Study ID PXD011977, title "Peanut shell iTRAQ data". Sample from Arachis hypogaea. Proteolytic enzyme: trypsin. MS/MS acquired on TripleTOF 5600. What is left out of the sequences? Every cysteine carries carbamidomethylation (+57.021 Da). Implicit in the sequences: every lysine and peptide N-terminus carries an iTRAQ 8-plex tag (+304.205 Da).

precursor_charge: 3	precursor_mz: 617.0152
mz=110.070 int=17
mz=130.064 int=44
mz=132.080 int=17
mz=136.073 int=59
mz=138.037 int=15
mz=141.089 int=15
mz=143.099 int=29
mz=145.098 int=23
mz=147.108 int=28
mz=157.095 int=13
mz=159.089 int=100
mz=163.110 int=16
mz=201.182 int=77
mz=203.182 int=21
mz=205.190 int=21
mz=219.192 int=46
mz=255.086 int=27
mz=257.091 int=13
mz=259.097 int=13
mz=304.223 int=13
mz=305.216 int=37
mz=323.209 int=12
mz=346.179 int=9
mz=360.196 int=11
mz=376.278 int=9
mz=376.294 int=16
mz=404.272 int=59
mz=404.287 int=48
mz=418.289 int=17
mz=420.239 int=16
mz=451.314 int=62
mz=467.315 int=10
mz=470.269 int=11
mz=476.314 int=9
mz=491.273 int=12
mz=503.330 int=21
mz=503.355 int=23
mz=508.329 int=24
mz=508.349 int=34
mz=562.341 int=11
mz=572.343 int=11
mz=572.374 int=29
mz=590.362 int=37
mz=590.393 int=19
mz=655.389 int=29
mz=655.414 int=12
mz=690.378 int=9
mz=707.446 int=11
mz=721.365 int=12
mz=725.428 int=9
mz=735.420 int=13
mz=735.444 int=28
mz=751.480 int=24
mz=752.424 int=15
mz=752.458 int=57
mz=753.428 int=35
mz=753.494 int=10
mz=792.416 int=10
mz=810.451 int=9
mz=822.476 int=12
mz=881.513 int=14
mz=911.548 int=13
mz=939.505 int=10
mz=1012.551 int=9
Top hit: VVSYWASPFGK
Confidence: very high, 99%
Other contenders: none close
Mods: only the fixed ones
Theoretical neutral mass: 1848.0395 Da
Error: -8.5 ppm
Share of listed intensity explained: 36%
Bond coverage: 7 of 10
Source protein: glutathione transferase (Ahy_B10g106563, A0A444XBF2)
Protein positions: 8-18
Organism: Arachis hypogaea
Assignments: 451.314 (y1) | 508.349 (y2) | 655.414 (y3) | 752.458 (y4) | 404.287 (b1) | 503.355 (b2) | 590.393 (b3) | 822.476 (y5-17) | 572.374 (b3-18) | 735.444 (b4-18) | 376.294 (a1) | 136.073 (imm. Y) | 159.089 (imm. W) | 305.216 (cleaved tag)